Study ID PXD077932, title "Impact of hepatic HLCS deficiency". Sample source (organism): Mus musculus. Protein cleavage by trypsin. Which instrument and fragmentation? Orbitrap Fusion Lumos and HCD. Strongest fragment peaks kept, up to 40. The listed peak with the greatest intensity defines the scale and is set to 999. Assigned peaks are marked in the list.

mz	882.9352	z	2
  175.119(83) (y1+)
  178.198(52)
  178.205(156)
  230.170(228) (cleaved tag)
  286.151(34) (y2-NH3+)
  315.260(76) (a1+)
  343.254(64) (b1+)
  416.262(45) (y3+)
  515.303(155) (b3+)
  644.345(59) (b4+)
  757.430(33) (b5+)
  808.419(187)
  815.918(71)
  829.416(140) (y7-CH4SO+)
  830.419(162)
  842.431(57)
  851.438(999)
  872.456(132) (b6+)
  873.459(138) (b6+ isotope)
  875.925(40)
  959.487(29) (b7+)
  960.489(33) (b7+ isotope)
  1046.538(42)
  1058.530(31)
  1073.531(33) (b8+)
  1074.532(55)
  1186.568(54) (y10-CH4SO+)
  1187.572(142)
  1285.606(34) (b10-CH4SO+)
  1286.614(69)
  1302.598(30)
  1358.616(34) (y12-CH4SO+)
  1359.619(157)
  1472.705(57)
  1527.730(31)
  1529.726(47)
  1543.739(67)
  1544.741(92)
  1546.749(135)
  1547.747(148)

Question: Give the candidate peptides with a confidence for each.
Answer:
  (+229.16)-IGDELDSNM(+15.99)ELQR (confidence 0.99)

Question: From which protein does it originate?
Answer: Apoptosis regulator BAX (Bax, Q07813), residues 66 to 78.

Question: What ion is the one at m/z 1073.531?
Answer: The signal at m/z 1073.531 is annotated b8+: the first 8 residues (IGDELDSN), charge 1+.

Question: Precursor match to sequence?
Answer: The calculated m/z comes out at 882.9354, for an error of -0.2 ppm.